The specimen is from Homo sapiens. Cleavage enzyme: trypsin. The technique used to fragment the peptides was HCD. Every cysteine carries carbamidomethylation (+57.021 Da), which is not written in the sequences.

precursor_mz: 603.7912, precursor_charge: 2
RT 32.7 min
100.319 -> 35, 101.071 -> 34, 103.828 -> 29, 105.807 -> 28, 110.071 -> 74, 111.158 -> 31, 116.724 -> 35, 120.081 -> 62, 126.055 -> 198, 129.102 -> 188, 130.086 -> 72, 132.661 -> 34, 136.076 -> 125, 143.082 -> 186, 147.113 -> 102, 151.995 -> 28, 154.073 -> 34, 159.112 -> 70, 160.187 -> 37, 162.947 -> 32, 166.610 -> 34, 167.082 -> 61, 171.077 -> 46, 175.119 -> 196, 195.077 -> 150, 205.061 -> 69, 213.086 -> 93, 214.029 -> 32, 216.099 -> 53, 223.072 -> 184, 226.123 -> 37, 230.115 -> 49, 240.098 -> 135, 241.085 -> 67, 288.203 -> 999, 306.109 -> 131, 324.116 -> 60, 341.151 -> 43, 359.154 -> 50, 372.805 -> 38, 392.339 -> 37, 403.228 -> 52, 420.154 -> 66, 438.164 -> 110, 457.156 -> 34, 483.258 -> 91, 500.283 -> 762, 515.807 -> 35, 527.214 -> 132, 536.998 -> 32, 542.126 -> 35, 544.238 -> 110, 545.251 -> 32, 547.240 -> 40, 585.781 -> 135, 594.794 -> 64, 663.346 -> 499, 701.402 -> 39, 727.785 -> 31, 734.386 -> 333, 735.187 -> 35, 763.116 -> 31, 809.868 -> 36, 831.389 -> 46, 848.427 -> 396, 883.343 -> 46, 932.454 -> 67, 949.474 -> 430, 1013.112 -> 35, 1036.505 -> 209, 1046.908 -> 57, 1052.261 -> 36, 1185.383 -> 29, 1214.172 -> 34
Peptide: (+42.01)-QSTNAYPDLR
Certainty: 99%
PTMs: acetylation on the N-terminus
Elemental formula: C51H79N15O19
Calculated mass: 1205.5677 Da
Error: +0.2 ppm
Matched intensity: 65%
Protein: Vitamin K-dependent protein S (PROS1, P07225)
Location: 102-111
Protein's organism: Homo sapiens
Observed mass: 1205.568 Da
Fragment annotation: y1 at 175.119; y2 at 288.203; y3 at 403.228; y4 at 500.283; y5 at 663.346; y6 at 734.386; y7 at 848.427; y8 at 949.474; y9 at 1036.505; b1 at 171.077; b3 at 359.154; b5 at 544.238; y4-NH3 at 483.258; y7-NH3 at 831.389; y8-NH3 at 932.454; b2-H2O at 240.098; b2-NH3 at 241.085; b3-H2O at 341.151; b5-NH3 at 527.214; a1 at 143.082; a2 at 230.115; p-H2O++ at 594.794; internal PD at 213.086; internal TN at 216.099; immonium Q at 101.071; immonium Y at 136.076